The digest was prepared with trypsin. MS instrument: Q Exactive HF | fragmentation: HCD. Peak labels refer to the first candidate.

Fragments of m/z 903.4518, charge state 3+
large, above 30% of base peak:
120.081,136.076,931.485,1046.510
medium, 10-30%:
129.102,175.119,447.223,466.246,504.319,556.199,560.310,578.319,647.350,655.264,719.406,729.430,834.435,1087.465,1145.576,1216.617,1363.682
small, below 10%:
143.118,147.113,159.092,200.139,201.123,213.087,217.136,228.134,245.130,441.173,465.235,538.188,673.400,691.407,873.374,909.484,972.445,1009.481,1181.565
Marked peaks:
* 175.119 = y1 +R
* 719.406 = y7
* 834.435 = y8 +D
* 931.485 = y9 +P
* 466.246 = y9²⁺
* 1046.510 = y10 +D
* 1145.576 = y11 +V
* 1216.617 = y12 +A
* 1363.682 = y13 +F
* 1009.481 = y20²⁺
* 465.235 = b4
* 578.319 = b5 +L
* 691.407 = b6 +L
* 447.223 = b4-H2O
* 560.310 = b5-H2O
* 201.123 = int(SL)
* 213.087 = int(DP)
* 441.173 = int(PGNGD)
* 556.199 = int(PGNGDD)
* 120.081 = immonium F
* 136.076 = immonium Y
Proposed peptides:
* ITYSLLPGNGDDVFAVDPDSGTVTVR	0.90
Molecular formula: C119H186N30O42
Precursor error: -0.2 ppm
Intensity explained: 70%
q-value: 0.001
Precursor neutral mass: 2707.334 Da